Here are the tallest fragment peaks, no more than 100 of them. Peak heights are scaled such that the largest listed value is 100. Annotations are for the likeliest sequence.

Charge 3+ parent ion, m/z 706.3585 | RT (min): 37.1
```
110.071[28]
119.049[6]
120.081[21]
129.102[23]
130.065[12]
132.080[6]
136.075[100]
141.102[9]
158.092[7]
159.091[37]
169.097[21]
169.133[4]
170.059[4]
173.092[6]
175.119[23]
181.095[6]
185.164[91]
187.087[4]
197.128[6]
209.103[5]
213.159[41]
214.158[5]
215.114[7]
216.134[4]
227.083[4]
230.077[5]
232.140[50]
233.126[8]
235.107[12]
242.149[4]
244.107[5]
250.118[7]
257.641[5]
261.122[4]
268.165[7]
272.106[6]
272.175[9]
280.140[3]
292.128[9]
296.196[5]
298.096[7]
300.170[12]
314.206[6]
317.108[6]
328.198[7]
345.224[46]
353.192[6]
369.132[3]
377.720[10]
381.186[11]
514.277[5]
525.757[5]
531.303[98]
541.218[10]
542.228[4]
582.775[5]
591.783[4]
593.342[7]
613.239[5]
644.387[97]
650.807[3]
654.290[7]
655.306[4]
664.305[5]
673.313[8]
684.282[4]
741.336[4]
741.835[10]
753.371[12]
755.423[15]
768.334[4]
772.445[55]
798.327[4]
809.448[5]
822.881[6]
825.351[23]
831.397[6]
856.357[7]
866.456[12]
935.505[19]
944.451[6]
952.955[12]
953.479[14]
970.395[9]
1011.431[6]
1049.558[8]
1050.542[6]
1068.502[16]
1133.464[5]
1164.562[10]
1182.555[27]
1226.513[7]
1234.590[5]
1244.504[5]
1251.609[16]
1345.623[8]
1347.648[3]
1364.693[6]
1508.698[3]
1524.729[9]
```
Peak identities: 175.119 [y1], 232.140 [y2], 345.224 [y3], 531.303 [y4], 644.387 [y5], 772.445 [y6], 935.505 [y7], 1049.558 [y8], 1251.609 [y10], 1364.693 [y11], 1524.729 [y12], 831.397 [y13²⁺], 952.955 [y16²⁺], 213.159 [b2], 314.206 [b3], 593.342 [b6], 753.371 [b7], 866.456 [b8], 953.479 [b9], 1068.502 [b10], 1182.555 [b11], 591.783 [b11²⁺], 1345.623 [b12], 673.313 [b12²⁺], 158.092 [y1-NH3], 215.114 [y2-NH3], 328.198 [y3-NH3], 514.277 [y4-NH3], 257.641 [y4-NH3²⁺], 755.423 [y6-NH3], 1234.590 [y10-NH3], 822.881 [y13-NH3²⁺], 944.451 [y16-NH3²⁺], 296.196 [b3-H2O], 525.757 [b10-H2O²⁺], 582.775 [b11-H2O²⁺], 664.305 [b12-H2O²⁺], 185.164 [a2], 173.092 [internal-TA], 209.103 [internal-AH], 230.077 [internal-DN], 242.149 [internal-QL], 272.175 [internal-LW-CO], 280.140 [internal-AAH], 292.128 [internal-YQ], 298.096 [internal-HC(+57.02)], 300.170 [internal-LW], 317.108 [internal-SDN], 369.132 [internal-AHC(+57.02)], 381.186 [internal-TAAH], 110.071 [H immonium], 136.075 [Y immonium], 159.091 [W immonium]
Assignment: VLTAAHC(+57.02)ISDNYQLWLGR (confidence 99%)
Modified residues: carbamidomethylation on C7
Elemental formula: C94H145N27O27S
Calculated mass: 2116.0524 Da
Precursor mass error: +0.6 ppm
Share of listed intensity explained: 75%
Protein's organism: Homo sapiens
Precursor neutral mass: 2116.054 Da

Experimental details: Sample species: Homo sapiens. The study characterises the normal human urinary proteome and endogenous peptidome as a reference for biomarker discovery. Urine from six healthy individuals was separated by ultrafiltration into a protein fraction and an endogenous peptide fraction, which were each fractionated and analysed by LC-MS/MS in duplicate injections. Recorded for this sample: material: urine; clinical group: healthy; extract: protein fraction (ultrafiltration retentate, digested); fraction: fraction 6; method: LC-MS/MS, Q Exactive. Acquired with HCD fragmentation.